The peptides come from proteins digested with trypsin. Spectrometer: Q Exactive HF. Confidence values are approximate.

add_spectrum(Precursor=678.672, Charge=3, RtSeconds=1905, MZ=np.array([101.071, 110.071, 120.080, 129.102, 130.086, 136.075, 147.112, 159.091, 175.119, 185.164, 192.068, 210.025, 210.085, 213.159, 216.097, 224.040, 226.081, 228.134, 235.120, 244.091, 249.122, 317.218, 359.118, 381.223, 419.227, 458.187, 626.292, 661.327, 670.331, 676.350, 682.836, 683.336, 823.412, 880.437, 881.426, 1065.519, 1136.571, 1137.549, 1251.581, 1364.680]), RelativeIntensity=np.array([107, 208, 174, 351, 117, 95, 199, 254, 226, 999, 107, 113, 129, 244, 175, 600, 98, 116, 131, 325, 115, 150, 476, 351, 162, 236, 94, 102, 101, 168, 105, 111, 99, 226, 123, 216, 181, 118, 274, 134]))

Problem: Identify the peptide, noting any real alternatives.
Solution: VINEDVIDAGQGFGTHPHK (prob. 0.99)

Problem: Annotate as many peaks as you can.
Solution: 147.112 = y1, 381.223 = y3, 676.350 = y6, 823.412 = y7, 880.437 = y8, 1065.519 = y10, 1251.581 = y12, 626.292 = y12(2+), 682.836 = y13(2+), 213.159 = b2, 670.331 = b6, 129.102 = y1-H2O, 130.086 = y1-NH3, 881.426 = b8-NH3, 1137.549 = b11-NH3, 185.164 = a2, 216.097 = int. NE-CO, 226.081 = int. NE-H2O, 228.134 = int. IN, 235.120 = int. HP, 244.091 = int. NE, 359.118 = int. NED, 458.187 = int. NEDV, 101.071 = imm. Q, 110.071 = imm. H, 120.080 = imm. F, 683.336 = y13(2+)+i

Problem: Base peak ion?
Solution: Ion: a2. m/z: 185.164. Corresponds to the first 2 residues (VI), charge 1+, minus CO.